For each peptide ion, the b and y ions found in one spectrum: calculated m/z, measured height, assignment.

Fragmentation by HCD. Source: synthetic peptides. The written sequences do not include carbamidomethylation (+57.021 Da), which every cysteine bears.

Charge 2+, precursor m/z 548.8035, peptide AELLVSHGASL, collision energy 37
[
[110.071,130] <Imm-H>
[132.102,200] <y1>
[201.087,999] <b2>
[219.134,190] <y2>
[314.171,350] <b3>
[427.255,60] <b4>
[484.251,320] <y5>
[571.283,300] <y6>
[670.352,320] <y7>
[783.436,260] <y8>
[807.436,60] <b8>
[878.473,50] <b9>
[896.520,140] <y9>
[965.505,20] <b10>
]

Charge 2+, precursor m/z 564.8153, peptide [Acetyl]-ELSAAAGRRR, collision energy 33
[
[175.119,999] <y1>
[285.145,130] <b2>
[308.194,10] <y5^2+>
[331.220,30] <y2>
[343.712,20] <y6^2+>
[372.177,50] <b3>
[379.231,20] <y7^2+>
[422.747,30] <y8^2+>
[443.214,50] <b4>
[477.759,90] <b9^2+>
[479.289,400] <y9^2+>
[514.251,60] <b5>
[686.417,10] <y6>
[757.454,10] <y7>
[798.410,90] <b8>
[844.486,20] <y8>
[954.512,310] <b9>
]

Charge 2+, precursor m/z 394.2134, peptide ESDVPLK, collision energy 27
[
[147.113,190] <y1>
[260.197,100] <y2>
[329.692,20] <y6^2+>
[357.250,999] <y3>
[456.318,80] <y4>
[571.345,110] <y5>
[658.377,40] <y6>
]

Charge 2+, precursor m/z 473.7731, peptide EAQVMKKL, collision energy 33
[
[132.102,521] <y1>
[201.087,217] <b2>
[260.197,999] <y2>
[329.146,333] <b3>
[373.733,145] <y6^2+>
[388.292,550] <y3>
[408.226,290] <b7^2+>
[409.252,319] <y7^2+>
[428.214,130] <b4>
[519.332,767] <y4>
[559.254,29] <b5>
[618.401,695] <y5>
[746.459,246] <y6>
[815.444,246] <b7>
[817.496,58] <y7>
]